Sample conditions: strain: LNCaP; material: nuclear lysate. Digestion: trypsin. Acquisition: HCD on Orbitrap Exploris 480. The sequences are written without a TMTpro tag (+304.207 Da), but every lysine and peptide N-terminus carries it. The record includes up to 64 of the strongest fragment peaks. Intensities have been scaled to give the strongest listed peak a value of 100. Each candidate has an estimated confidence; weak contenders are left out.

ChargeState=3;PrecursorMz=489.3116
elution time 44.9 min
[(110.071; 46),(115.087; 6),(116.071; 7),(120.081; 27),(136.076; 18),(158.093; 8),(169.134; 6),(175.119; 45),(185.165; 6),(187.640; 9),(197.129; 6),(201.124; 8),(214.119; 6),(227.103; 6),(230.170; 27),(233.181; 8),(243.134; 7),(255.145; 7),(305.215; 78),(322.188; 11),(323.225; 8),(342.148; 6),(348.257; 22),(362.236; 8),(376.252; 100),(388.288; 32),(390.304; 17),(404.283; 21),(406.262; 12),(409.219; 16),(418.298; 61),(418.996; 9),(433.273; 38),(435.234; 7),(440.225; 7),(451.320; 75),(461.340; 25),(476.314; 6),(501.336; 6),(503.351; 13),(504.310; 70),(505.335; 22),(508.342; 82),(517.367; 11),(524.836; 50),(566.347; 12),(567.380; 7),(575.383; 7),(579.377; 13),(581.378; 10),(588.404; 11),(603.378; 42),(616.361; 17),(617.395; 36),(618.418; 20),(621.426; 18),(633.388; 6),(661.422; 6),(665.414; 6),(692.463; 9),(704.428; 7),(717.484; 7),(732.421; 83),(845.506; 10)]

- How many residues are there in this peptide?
  It contains 8 residues.

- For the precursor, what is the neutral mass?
  Multiplying (m/z − 1.00728) by 3 gives a neutral mass of 1464.913 Da.

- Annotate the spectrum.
  732.421: b4
508.342: y2
305.215: cleaved tag
451.320: y1
504.310: b2
603.378: b3
433.273: b1
621.426: y3
845.506: b5
704.428: a4
717.484: y4-NH3
575.383: a3
476.314: a2

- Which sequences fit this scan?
  QAVELLGK
Confidence: 0.99

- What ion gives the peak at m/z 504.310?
  m/z 504.310: b2, the first 2 residues (QA), charge 1+.

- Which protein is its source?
  Gamma-soluble NSF attachment protein (NAPG, Q99747), residues 152 to 159.

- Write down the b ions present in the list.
  b1, b2, b3, b4 and b5.